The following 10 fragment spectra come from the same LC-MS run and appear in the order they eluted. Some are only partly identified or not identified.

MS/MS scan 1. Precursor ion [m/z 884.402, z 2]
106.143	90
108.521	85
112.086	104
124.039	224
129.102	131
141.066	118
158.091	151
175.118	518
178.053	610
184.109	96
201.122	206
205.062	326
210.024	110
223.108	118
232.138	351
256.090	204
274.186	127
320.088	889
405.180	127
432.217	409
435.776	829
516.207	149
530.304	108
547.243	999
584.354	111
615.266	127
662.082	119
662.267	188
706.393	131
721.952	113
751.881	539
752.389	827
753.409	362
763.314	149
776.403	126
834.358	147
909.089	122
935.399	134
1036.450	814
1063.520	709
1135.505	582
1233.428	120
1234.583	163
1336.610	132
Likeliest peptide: GM(+15.99)DITVVTTATN(+0.98)DAEGR (99%)
Elemental formula: C70H118N20O31S
Share of listed intensity explained: 52%
Precursor neutral mass: 1766.789 Da
Residues whose order the peaks leave open: G1-M2, I4-T5, A14-E15
Matched peaks: 112.09 = imm. R-NH3 | 141.07 = b2-CH4SO | 158.09 = y1-NH3 | 175.12 = y1 | 201.12 = int(TV) | 205.06 = b2 | 232.14 = y2 | 256.09 = b3-CH4SO | 320.09 = b3 | 432.22 = y4 | 516.21 = b5-H2O | 547.24 = y5 | 662.27 = y6 | 763.31 = y7 | 834.36 = y8 | 935.40 = y9 | 1036.45 = y10 | 1135.51 = y11 | 1234.58 = y12

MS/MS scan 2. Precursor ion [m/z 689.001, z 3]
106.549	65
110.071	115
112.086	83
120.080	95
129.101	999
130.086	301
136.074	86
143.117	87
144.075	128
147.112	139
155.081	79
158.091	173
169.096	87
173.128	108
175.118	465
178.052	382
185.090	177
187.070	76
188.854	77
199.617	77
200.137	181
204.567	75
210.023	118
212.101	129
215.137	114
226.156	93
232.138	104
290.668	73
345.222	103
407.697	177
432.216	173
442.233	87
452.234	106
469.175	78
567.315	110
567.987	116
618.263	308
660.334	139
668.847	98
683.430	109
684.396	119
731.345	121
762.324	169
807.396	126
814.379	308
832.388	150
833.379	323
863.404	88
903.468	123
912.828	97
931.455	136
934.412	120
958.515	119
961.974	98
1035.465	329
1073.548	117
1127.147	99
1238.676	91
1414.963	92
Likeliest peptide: (+57.02)-TRGMDITVVTTATNDAEGR (60%) or TRGM(+57.02)DITVVTTATNDAEGR (5%)
Precursor neutral mass: 2063.981 Da
Matched peaks, assuming the first: 112.09 = imm. R-NH3 | 158.09 = b2²⁺ | 175.12 = y1 | 232.14 = y2 | 407.70 = b7-H2O²⁺ | 432.22 = y4 | 618.26 = b5 | 731.35 = b6 | 762.32 = y7 | 814.38 = b7-H2O | 832.39 = b7 | 833.38 = y8 | 903.47 = a8 | 931.46 = b8 | 934.41 = y9 | 1035.47 = y10

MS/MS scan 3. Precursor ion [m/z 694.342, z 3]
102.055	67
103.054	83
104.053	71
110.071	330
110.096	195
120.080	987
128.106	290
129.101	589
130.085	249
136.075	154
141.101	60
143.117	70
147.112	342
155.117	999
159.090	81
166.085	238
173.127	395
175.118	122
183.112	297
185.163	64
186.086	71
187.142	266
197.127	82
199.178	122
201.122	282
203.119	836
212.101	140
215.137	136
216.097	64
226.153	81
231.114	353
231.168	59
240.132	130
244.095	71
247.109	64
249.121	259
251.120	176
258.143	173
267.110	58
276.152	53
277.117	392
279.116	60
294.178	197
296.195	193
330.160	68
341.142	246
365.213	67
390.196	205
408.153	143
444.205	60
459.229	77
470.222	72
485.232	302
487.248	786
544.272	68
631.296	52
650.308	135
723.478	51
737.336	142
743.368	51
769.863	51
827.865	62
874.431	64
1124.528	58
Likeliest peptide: VTLIDGGYHEVDSSELAFK via the M+1 peak (99%)
Elemental formula: C93H142N22O32
Share of listed intensity explained: 36%
Precursor neutral mass: 2080.004 Da (M+1 peak)
Residues whose order the peaks leave open: V1-T2, L3-D5, G6-Y8, E10-D12, E15-L16
Matched peaks: 102.06 = imm. E | 110.07 = imm. H | 120.08 = imm. F | 129.10 = y1-H2O | 130.09 = y1-NH3 | 136.08 = imm. Y | 147.11 = y1 | 173.13 = a2 | 183.11 = y3²⁺ | 201.12 = b2 | 294.18 = y2 | 296.20 = b3-H2O | 330.16 = int(SEL) | 365.21 = y3 | 631.30 = y11²⁺ | 650.31 = b12²⁺ | 737.34 = b14²⁺ | 769.86 = y14²⁺ | 1124.53 = y10

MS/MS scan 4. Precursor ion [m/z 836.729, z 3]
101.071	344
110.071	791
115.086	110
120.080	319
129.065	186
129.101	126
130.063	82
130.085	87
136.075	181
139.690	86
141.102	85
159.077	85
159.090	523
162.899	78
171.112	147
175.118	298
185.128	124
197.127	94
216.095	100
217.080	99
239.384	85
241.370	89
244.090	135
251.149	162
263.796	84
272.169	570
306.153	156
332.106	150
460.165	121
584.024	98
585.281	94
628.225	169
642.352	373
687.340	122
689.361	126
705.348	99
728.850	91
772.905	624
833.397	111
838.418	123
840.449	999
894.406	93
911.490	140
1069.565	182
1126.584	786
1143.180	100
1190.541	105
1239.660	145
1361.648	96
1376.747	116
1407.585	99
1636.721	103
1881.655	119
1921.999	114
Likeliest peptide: GADDTWWMPAHLGGTAPTPEQLR via the M+1 peak (99%)
Elemental formula: C111H163N31O34S
Share of listed intensity explained: 64%
Precursor neutral mass: 2507.165 Da (M+1 peak)
Residues whose order the peaks leave open: G1-A2, D4-T5, P9-H11, G14-T15, P17-T18, P19-L22
Matched peaks: 101.07 = a2 | 110.07 = imm. H | 129.07 = b2 | 159.08 = int(GT) | 159.09 = imm. W | 171.11 = int(LG) | 175.12 = y1 | 216.10 = a3 | 217.08 = int(DT) | 244.09 = b3 | 251.15 = int(HL) | 306.15 = int(PAH) | 332.11 = int(DDT) | 460.17 = b5 | 628.23 = b6-H2O | 642.35 = y5 | 772.91 = y15²⁺ | 838.42 = y16²⁺ | 840.45 = y7 | 911.49 = y8 | 1069.57 = y10 | 1126.58 = y11 | 1239.66 = y12

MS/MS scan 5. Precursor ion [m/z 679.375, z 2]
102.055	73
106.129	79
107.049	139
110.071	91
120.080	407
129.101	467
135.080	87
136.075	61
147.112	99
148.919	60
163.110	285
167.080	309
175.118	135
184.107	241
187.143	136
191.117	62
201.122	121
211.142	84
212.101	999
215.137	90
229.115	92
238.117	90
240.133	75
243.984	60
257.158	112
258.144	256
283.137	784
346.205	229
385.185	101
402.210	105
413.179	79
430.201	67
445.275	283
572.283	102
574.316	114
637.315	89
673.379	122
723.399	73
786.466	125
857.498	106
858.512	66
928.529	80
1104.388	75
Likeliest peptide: PNAFAALVEVAQK (99%)
Elemental formula: C62H100N16O18
Share of listed intensity explained: 69%
Precursor neutral mass: 1356.735 Da
Cleavage: one end was not made by the enzyme
Residues whose order the peaks leave open: P1-N2, A11-Q12
Matched peaks: 102.06 = imm. E | 120.08 = imm. F | 129.10 = y1-H2O | 147.11 = y1 | 184.11 = a2 | 201.12 = int(VE-CO) | 212.10 = b2 | 229.12 = int(VE) | 257.16 = y2-H2O | 258.14 = y2-NH3 | 283.14 = b3 | 346.21 = y3 | 402.21 = a4 | 413.18 = b4-NH3 | 430.20 = b4 | 445.28 = y4 | 572.28 = b6 | 574.32 = y5 | 673.38 = y6 | 786.47 = y7 | 857.50 = y8 | 928.53 = y9

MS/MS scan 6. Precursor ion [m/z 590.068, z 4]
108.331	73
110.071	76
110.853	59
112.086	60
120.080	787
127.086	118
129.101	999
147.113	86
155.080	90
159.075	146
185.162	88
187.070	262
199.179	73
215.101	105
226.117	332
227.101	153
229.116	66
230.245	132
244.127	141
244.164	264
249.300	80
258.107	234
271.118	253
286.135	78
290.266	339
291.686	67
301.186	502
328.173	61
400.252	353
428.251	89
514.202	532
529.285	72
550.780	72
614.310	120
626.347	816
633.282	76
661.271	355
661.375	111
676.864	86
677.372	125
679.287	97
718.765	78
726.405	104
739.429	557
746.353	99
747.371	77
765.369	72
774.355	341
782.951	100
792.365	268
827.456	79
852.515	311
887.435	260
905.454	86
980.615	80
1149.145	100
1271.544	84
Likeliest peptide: EDMRFILVDAADKILPEVGPK via the M+1 peak (99%)
Elemental formula: C106H174N26O32S
Share of listed intensity explained: 76%
Precursor neutral mass: 2356.243 Da (M+1 peak)
Residues whose order the peaks leave open: E1-F5, D9-D12, P16-E17
Matched peaks: 112.09 = imm. R-NH3 | 120.08 = imm. F | 127.09 = int(GP-CO) | 129.10 = y1-H2O | 147.11 = y1 | 155.08 = int(GP) | 159.08 = int(DA-CO) | 187.07 = int(DA) | 215.10 = int(VD) | 227.10 = int(PE) | 229.12 = int(EV) | 244.13 = int(DK) | 244.16 = y2 | 258.11 = int(DAA) | 301.19 = y3 | 400.25 = y4 | 428.25 = int(ADKI) | 514.20 = b4-H2O | 626.35 = y6 | 661.27 = b5-H2O | 676.86 = y13²⁺ | 677.37 = y13²⁺ M+1 | 679.29 = b5 | 726.41 = y14²⁺ | 739.43 = y7 | 774.36 = b6-H2O | 782.95 = y15²⁺ | 792.37 = b6 | 852.52 = y8 | 887.44 = b7-H2O | 905.45 = b7 | 980.62 = y9

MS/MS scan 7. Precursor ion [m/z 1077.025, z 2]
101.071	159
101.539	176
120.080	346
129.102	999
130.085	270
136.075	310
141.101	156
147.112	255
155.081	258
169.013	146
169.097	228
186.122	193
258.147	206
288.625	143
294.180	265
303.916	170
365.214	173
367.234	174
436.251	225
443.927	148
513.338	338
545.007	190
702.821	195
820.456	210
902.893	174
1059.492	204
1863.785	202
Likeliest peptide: EGGKMSDDTLQAVAEAIAAFK via the M+1 peak (85%)
Elemental formula: C92H150N24O33S
Share of listed intensity explained: 45%
Precursor neutral mass: 2152.035 Da (M+1 peak)
Residues whose order the peaks leave open: E1-V13, A14-I17
Matched peaks: 101.07 = imm. Q | 120.08 = imm. F | 129.10 = y1-H2O | 130.09 = y1-NH3 | 147.11 = y1 | 294.18 = y2 | 365.21 = y3 | 436.25 = y4 | 820.46 = y8

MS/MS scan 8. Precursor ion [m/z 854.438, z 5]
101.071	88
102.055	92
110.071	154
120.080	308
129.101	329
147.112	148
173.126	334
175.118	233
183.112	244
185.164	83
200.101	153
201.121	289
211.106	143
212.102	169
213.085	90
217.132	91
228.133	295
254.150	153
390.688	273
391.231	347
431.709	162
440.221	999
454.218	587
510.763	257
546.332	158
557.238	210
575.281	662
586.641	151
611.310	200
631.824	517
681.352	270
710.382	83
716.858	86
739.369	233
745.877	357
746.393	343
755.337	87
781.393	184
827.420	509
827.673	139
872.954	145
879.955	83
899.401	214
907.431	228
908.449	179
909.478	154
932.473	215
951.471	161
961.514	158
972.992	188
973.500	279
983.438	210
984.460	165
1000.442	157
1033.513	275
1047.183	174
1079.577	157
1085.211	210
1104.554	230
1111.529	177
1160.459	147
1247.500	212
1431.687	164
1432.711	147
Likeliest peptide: INADTEVASILSTVDTVETKGDREVIFHLNTADATFPFK via the M+3 peak (60%)
Precursor neutral mass: 4267.154 Da (M+3 peak)
Matched peaks: 102.06 = imm. E | 110.07 = imm. H | 120.08 = imm. F | 129.10 = y1-H2O | 147.11 = y1 | 211.11 = b2-NH3 | 228.13 = b2 | 391.23 = y3 | 710.38 = y6 | 745.88 = y13-H2O²⁺ | 1111.53 = y10

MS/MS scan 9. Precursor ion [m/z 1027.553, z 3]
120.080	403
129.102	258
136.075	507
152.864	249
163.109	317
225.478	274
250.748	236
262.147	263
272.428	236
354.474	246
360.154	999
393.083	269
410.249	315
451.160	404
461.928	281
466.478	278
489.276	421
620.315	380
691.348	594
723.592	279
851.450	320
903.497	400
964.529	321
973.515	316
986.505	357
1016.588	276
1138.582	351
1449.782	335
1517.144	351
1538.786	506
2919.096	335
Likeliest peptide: KVATVAPLVGEAYELPFDYLVIAMGAVSR via the M+1 peak (90%)
Elemental formula: C143H227N33O40S
Share of listed intensity explained: 46%
Precursor neutral mass: 3079.637 Da (M+1 peak)
Residues whose order the peaks leave open: K1-L15, P16-Y19, G25-V27, S28-R29
Matched peaks: 120.08 = imm. F | 136.08 = imm. Y | 262.15 = y2 | 360.15 = int(PFD) | 489.28 = y5 | 620.32 = y6 | 691.35 = y7 | 903.50 = y9 | 1016.59 = y10 | 1138.58 = b21²⁺ | 1538.79 = y14

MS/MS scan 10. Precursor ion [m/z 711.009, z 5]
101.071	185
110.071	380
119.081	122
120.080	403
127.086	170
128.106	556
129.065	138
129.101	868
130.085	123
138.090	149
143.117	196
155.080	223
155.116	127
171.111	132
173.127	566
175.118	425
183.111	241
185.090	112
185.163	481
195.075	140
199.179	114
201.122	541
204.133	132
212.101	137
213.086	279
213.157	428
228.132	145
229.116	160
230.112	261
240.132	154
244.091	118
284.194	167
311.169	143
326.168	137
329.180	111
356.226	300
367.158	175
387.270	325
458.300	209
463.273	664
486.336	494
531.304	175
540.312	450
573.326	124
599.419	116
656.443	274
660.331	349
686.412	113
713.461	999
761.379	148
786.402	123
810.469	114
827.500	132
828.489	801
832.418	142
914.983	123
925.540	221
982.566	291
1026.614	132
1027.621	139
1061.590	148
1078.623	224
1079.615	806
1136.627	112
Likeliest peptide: VTTQNLTVHAVDAEKGLLLIKGAVPGPN(+0.98)GGLVLVR (90%)
Elemental formula: C159H272N44O47
Share of listed intensity explained: 66%
Precursor neutral mass: 3550.009 Da
Residues whose order the peaks leave open: V1-T2, T3-V24, L33-V34
Matched peaks: 101.07 = imm. Q | 110.07 = imm. H | 127.09 = int(PG-CO) | 129.07 = int(GA) | 143.12 = int(AV-CO) | 155.08 = int(PG) | 171.11 = int(AV) | 173.13 = a2 | 175.12 = y1 | 183.11 = b2-H2O | 185.09 = int(PN(+0.98)-CO) | 185.16 = int(LV-CO) | 201.12 = b2 | 212.10 = int(TQ-H2O) | 213.09 = int(PN(+0.98)) | 213.16 = int(LV) | 228.13 = int(NL) | 230.11 = int(TQ) | 284.19 = int(GLL) | 311.17 = int(NLT-H2O) | 329.18 = int(NLT) | 356.23 = int(KGAV) | 367.16 = int(PGPN(+0.98)) | 387.27 = y3 | 463.27 = y9²⁺ | 486.34 = y4 | 540.31 = y11²⁺ | 599.42 = y5 | 656.44 = y6 | 713.46 = y7 | 828.49 = y8 | 925.54 = y9 | 982.57 = y10 | 1079.62 = y11

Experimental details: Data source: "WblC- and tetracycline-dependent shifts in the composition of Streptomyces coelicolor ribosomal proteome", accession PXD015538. The origin of the sample is Streptomyces coelicolor A3(2). Recorded for this sample: strain: A3(2); material: 70S ribosome fraction; genotype: wild type; treatment: untreated. The digestion used trypsin. Run on Q Exactive, fragmented with HCD.